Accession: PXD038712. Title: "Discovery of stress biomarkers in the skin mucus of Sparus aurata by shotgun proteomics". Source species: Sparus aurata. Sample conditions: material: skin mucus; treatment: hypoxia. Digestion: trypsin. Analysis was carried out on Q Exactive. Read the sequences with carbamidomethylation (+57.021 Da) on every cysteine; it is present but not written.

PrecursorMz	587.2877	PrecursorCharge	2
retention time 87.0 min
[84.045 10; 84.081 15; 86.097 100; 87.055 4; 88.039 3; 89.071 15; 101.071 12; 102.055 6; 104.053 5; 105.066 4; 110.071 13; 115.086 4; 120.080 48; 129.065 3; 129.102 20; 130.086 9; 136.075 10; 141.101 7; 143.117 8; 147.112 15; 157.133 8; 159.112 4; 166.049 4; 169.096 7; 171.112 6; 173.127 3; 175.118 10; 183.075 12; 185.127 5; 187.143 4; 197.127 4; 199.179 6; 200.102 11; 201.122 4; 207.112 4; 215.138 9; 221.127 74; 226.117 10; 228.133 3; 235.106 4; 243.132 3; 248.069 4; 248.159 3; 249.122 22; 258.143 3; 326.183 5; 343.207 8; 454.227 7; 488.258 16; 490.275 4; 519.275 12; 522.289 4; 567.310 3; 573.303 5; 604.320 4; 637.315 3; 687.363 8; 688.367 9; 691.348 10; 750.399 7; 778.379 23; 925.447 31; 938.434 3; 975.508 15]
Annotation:
ion	m/z
y1	175.118
y3	343.207
y4	490.275
y5	604.320
y6	691.348
y7	778.379
y8	925.447
b2	249.122
y3-NH3	326.183
y8-H2O++	454.227
a2	221.127
immonium N	87.055
immonium F	120.080
Candidate: TFFSSNFPAR
Confidence: confident, 99%
Close rivals: none close
Elemental formula: C55H76N14O15 | Calculated mass: 1172.5615 Da | Error: -0.5 ppm | Backbone bonds with an ion: 7 of 9 | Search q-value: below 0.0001 | Source protein: 2-iminobutanoate/2-iminopropanoate deaminase (RIDA, A0A671TWX8) | Residues: 98-107